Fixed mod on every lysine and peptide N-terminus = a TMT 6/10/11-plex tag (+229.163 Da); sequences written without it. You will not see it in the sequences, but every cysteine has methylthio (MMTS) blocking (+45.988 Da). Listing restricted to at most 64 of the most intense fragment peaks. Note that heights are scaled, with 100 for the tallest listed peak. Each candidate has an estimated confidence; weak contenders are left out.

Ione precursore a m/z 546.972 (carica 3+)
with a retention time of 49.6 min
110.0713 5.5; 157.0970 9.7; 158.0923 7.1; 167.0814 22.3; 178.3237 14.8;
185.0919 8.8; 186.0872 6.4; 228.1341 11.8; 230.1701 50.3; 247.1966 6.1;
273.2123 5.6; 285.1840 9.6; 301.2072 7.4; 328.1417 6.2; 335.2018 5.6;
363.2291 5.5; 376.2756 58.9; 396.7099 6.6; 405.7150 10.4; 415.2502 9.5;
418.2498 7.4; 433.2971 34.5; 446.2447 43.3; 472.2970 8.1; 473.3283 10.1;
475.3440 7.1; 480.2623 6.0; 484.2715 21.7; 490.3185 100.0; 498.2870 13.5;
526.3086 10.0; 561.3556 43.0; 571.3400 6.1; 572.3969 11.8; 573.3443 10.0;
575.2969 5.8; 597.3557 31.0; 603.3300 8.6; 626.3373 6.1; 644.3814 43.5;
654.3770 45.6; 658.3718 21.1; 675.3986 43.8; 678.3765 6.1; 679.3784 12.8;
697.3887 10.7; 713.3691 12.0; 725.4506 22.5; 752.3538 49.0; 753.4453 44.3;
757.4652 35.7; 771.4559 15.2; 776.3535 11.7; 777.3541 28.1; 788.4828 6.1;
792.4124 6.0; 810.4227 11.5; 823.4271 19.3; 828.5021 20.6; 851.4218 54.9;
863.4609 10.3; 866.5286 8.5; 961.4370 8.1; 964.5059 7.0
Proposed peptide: ANS(ph)LGVLNAGGK
How sure: 0.99
Calculated mass: 1637.8908 Da
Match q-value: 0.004
From protein: Kinesin light chain (Klc1, A0A5F8MPZ2)
Organism: Mus musculus
Residues the ladder does not order: S3-G5
Peak labels: internal GV 157.0970, internal NA-CO 158.0923, internal NA 186.0872, internal LN 228.1341, tag ion 230.1701, a1 273.2123, b1 301.2072, y1 376.2756, b2 415.2502, y2 433.2971, b3-H3PO4 484.2715, y3 490.3185, y4 561.3556, b4-H3PO4 597.3557, b5-H3PO4 654.3770, y5-NH3 658.3718, y5 675.3986, b5 752.3538, b6-H3PO4 753.4453, y6-NH3 771.4559, y6 788.4828, a6 823.4271, b6 851.4218, b7-H3PO4 866.5286, b7 964.5059

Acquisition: Sampled organism(s): Mus musculus. The protease used was trypsin. Recorded on Orbitrap Fusion Lumos.